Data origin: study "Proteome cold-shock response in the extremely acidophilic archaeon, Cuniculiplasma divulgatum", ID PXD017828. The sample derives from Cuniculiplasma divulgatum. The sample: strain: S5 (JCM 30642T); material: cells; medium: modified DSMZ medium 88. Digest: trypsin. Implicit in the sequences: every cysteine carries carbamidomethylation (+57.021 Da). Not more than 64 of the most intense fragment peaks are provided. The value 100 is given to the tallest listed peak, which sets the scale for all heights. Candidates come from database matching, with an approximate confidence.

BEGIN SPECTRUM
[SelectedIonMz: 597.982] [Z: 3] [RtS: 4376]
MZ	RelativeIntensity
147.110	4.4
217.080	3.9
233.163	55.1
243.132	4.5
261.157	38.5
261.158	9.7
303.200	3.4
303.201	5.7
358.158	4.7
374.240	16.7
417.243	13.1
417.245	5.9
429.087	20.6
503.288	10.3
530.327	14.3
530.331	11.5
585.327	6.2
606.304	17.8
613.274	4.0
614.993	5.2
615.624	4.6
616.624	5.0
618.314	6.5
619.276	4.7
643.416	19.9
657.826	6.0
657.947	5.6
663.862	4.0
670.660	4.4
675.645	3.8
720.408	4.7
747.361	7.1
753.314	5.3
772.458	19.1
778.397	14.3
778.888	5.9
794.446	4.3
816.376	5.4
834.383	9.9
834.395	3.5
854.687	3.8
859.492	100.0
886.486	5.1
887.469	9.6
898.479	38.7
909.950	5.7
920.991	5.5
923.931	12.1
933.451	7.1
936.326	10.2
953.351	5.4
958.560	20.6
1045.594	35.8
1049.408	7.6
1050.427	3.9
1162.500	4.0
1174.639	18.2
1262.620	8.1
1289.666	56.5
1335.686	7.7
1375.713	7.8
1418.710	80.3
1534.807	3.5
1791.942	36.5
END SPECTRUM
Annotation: 147.110 -> y1 | 303.201 -> y3 | 417.245 -> y4 | 530.331 -> y5 | 643.416 -> y6 | 772.458 -> y7 | 859.492 -> y8 | 958.560 -> y9 | 1045.594 -> y10 | 1174.639 -> y11 | 1289.666 -> y12 | 1418.710 -> y13 | 261.158 -> b2 | 374.240 -> b3 | 503.288 -> b4 | 618.314 -> b5 | 747.361 -> b6 | 834.383 -> b7 | 933.451 -> b8 | 1262.620 -> b11 | 1375.713 -> b12 | 816.376 -> b7-H2O | 233.163 -> a2 | 1791.942 -> p | 243.132 -> internal-IE
Best hit: FIIEDESVSEILNGVK
Estimated probability: 99%
Elemental formula: C80H130N18O28
Theoretical neutral mass: 1790.9302 Da
Intensity explained: 63%
Bond coverage: 13 of 15
Source protein: Small ribosomal subunit protein eS1 (rps3ae, A0A1N5VJT7)
Precursor neutral mass: 1790.924 Da
Residues the ladder does not order: F1-I2, G14-V15